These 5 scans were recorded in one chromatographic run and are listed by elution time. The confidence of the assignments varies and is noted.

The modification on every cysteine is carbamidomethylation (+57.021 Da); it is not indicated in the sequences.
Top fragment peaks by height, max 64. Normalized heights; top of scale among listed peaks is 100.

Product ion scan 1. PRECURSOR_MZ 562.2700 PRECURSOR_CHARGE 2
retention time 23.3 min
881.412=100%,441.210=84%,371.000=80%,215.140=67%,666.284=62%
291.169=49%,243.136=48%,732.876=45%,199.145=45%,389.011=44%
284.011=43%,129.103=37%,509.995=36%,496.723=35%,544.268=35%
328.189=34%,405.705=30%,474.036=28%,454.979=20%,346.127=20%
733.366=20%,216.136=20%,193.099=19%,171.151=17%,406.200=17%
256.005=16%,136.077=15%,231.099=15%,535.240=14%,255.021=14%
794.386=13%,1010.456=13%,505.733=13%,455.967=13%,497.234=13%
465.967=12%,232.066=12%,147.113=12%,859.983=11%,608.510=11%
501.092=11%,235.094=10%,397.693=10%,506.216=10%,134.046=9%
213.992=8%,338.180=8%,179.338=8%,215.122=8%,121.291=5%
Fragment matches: 147.113 = y1; 291.169 = y3; 406.200 = y4; 535.240 = y5; 666.284 = y6; 794.386 = y7; 397.693 = y7^2; 881.412 = y8; 441.210 = y8^2; 1010.456 = y9; 505.733 = y9^2; 243.136 = b2; 129.103 = y1-H2O; 496.723 = y9-H2O^2; 215.140 = a2; 216.136 = internal SK
Candidate: LESKMEDSGK (confidence 90%)
Chemical formula: C45H78N12O19S | Species: Homo sapiens | Residues the ladder does not order: S8-G9

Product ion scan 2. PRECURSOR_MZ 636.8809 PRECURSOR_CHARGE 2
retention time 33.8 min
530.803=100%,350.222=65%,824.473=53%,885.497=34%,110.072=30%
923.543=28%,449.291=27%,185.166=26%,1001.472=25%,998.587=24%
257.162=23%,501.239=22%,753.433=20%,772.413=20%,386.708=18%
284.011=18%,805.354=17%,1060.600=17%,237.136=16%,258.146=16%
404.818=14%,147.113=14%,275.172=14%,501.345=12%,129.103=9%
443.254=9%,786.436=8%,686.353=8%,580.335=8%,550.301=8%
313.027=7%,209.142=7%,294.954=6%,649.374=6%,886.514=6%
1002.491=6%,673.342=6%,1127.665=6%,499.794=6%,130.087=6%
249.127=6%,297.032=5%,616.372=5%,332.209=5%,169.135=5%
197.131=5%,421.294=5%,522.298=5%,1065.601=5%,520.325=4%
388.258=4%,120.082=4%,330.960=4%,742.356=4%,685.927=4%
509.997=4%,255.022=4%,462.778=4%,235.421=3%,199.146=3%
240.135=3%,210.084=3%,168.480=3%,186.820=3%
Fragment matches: 147.113 = y1; 275.172 = y2; 388.258 = y3; 501.345 = y4; 616.372 = y5; 753.433 = y6; 824.473 = y7; 923.543 = y8; 1060.600 = y9; 530.803 = y9^2; 580.335 = y10^2; 350.222 = b3; 449.291 = b4; 520.325 = b5; 772.413 = b7; 386.708 = b7^2; 885.497 = b8; 443.254 = b8^2; 998.587 = b9; 499.794 = b9^2; 129.103 = y1-H2O; 130.087 = y1-NH3; 257.162 = y2-H2O; 258.146 = y2-NH3; 522.298 = y9-NH3^2; 332.209 = b3-H2O; 185.166 = a2; 421.294 = a4; 209.142 = internal VH-CO; 237.136 = internal VH; 110.072 = H immonium
Candidate: LVHVAHDLIQK (confidence 99%)
Chemical formula: C58H97N17O15 | Species: Homo sapiens | Residues the ladder does not order: none

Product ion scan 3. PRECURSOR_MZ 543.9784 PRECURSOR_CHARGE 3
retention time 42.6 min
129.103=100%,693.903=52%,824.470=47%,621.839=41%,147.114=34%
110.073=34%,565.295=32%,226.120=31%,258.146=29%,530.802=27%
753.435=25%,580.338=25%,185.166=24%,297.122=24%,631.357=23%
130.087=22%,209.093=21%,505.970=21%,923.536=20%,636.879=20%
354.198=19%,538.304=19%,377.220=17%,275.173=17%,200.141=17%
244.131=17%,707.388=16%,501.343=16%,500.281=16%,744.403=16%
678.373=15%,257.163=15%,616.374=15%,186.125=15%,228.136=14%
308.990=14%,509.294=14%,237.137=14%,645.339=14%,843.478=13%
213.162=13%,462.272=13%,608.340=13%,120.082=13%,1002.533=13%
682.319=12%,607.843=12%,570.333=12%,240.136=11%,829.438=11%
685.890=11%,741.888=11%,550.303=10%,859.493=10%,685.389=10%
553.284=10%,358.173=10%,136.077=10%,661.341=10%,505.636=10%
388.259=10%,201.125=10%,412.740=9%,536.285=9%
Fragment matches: 147.114 = y1; 275.173 = y2; 388.259 = y3; 501.343 = y4; 616.374 = y5; 753.435 = y6; 377.220 = y6^2; 824.470 = y7; 412.740 = y7^2; 923.536 = y8; 462.272 = y8^2; 530.802 = y9^2; 580.338 = y10^2; 636.879 = y11^2; 693.903 = y12^2; 505.636 = y13^3; 244.131 = b2; 358.173 = b3; 570.333 = b5; 707.388 = b6; 354.198 = b6^2; 565.295 = b10^2; 621.839 = b11^2; 678.373 = b12^2; 129.103 = y1-H2O; 130.087 = y1-NH3; 257.163 = y2-H2O; 258.146 = y2-NH3; 685.389 = y12-NH3^2; 226.120 = b2-H2O; 859.493 = b8-H2O; 538.304 = parent-NH3^3; 185.166 = internal LV-CO; 200.141 = internal NL-CO; 213.162 = internal LV; 228.136 = internal NL; 237.137 = internal VH; 110.073 = H immonium; 685.890 = y12-NH3^2 13C
Candidate: DKNLVHVAHDLIQK (confidence 99%)
Chemical formula: C72H120N22O21 | Species: Homo sapiens | Residues the ladder does not order: none

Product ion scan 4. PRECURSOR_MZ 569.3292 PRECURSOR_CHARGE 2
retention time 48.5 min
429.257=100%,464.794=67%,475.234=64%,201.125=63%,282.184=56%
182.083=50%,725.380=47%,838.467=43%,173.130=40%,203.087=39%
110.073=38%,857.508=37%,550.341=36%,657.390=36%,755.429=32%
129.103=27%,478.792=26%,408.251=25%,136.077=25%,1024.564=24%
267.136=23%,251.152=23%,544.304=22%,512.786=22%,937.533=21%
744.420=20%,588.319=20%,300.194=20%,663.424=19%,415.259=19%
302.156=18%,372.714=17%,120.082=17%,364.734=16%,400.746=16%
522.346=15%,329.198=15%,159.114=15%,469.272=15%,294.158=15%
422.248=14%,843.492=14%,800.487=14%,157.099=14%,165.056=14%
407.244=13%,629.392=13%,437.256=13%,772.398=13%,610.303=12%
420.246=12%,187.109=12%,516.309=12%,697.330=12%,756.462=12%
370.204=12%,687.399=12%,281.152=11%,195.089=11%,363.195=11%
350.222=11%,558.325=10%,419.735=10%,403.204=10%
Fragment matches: 182.083 = y1; 281.152 = y2; 475.234 = y4; 588.319 = y5; 725.380 = y6; 363.195 = y6^2; 838.467 = y7; 419.735 = y7^2; 937.533 = y8; 469.272 = y8^2; 1024.564 = y9; 512.786 = y9^2; 201.125 = b2; 300.194 = b3; 550.341 = b5; 663.424 = b6; 800.487 = b7; 400.746 = b7^2; 857.508 = b8; 429.257 = b8^2; 478.792 = b9^2; 282.184 = b3-H2O; 173.130 = a2; 522.346 = a5; 129.103 = internal GV-CO; 157.099 = internal GV; 159.114 = internal SV-CO; 187.109 = internal SV; 195.089 = internal HG; 251.152 = internal LH; 294.158 = internal HGV; 350.222 = internal VLH; 407.244 = internal IHGV; 437.256 = internal SVLH; 110.073 = H immonium; 136.077 = Y immonium
Candidate: LSVLHIHGVY (confidence 99%)
Chemical formula: C54H84N14O13 | Species: Homo sapiens | Residues the ladder does not order: none

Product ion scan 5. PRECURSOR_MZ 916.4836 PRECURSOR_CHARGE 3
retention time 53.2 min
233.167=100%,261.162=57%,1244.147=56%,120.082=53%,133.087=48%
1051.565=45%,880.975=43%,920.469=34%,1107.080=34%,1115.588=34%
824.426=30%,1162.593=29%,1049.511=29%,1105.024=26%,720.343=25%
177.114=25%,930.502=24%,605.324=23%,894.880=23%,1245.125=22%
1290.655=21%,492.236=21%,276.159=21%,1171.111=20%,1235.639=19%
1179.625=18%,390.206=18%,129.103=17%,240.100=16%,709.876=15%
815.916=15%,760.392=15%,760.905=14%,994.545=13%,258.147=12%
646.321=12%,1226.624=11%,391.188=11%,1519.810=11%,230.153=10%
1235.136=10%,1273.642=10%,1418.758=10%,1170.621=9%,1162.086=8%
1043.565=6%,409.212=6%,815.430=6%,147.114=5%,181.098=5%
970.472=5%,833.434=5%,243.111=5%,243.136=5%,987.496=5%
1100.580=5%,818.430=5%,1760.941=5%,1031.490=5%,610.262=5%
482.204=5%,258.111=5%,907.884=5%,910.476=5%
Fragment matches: 824.426 = y14^2; 1760.941 = y15; 880.975 = y15^2; 930.502 = y16^2; 994.545 = y17^2; 1051.565 = y18^2; 1115.588 = y19^2; 1179.625 = y20^2; 1244.147 = y21^2; 261.162 = b2; 390.206 = b3; 646.321 = b5; 1100.580 = b18^2; 815.430 = y14-H2O^2; 815.916 = y14-NH3^2; 1107.080 = y19-NH3^2; 1170.621 = y20-H2O^2; 1171.111 = y20-NH3^2; 1235.136 = y21-H2O^2; 1235.639 = y21-NH3^2; 233.167 = a2; 910.476 = parent-H2O^3; 230.153 = internal TK; 240.100 = internal EQ-H2O; 243.111 = internal QN; 243.136 = internal LE; 258.111 = internal EQ; 120.082 = F immonium
Candidate: FLEQQNKVLETKWALLQ[Deamidated]EQGSRT (confidence 70%) or FLEQQNKVLETKWALLQEQ[Deamidated]GSRT (confidence 20%)
Same sequence; the site is what is uncertain.
Species: Homo sapiens

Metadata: In terms of species, the sample is from Homo sapiens. The peptide ions were fragmented by HCD.